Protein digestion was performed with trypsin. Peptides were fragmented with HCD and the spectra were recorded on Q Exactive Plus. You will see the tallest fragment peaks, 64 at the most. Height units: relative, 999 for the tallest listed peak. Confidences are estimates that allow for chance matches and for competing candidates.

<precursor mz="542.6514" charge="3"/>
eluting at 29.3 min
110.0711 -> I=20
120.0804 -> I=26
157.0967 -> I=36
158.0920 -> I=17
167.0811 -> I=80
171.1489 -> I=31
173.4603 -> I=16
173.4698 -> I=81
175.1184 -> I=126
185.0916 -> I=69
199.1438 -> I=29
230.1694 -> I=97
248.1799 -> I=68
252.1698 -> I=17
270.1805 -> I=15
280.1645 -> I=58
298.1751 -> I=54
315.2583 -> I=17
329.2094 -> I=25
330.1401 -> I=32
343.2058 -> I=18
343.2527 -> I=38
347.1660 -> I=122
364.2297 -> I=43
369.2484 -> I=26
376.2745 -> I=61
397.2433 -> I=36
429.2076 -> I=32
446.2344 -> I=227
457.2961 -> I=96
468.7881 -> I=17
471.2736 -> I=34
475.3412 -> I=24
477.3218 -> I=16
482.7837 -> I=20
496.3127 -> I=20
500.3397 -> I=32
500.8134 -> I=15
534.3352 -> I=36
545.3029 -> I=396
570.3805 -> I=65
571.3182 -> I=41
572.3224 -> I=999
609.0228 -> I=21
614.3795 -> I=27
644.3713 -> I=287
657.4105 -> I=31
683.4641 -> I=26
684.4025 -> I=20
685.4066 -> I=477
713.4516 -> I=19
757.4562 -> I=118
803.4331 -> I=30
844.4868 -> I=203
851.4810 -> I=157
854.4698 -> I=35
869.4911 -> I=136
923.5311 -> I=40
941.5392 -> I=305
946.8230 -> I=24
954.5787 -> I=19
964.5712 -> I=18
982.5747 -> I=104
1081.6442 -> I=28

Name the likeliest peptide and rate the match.
[TMT6plex]-INDIPSLVVVGDR
Certainty: firm, 99%

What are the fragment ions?
175.1184 (y1); 347.1660 (y3); 446.2344 (y4); 545.3029 (y5); 644.3713 (y6); 757.4562 (y7); 844.4868 (y8); 941.5392 (y9); 471.2736 (y9^2+); 343.2527 (b1); 457.2961 (b2); 572.3224 (b3); 685.4066 (b4); 869.4911 (b6); 982.5747 (b7); 1081.6442 (b8); 158.0920 (y1-17); 330.1401 (y3-17); 429.2076 (y4-17); 923.5311 (y9-18); 851.4810 (b6-18); 964.5712 (b7-18); 315.2583 (a1); 657.4105 (a4); 954.5787 (a7); 157.0967 (VG internal); 167.0811 (PS-18 internal); 171.1489 (VV-28 internal); 185.0916 (PS internal); 199.1438 (VV internal); 280.1645 (IPS-18 internal); 298.1751 (IPS internal); 397.2433 (PSLV internal); 496.3127 (PSLVV internal); 230.1694 (tag ion)

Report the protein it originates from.
Putative universal stress protein (CTHT_0042380, G0SAI2, Chaetomium thermophilum), residues 191 to 203.

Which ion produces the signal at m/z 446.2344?
m/z 446.2344 = y4; the last 4 residues (VGDR), charge 1+.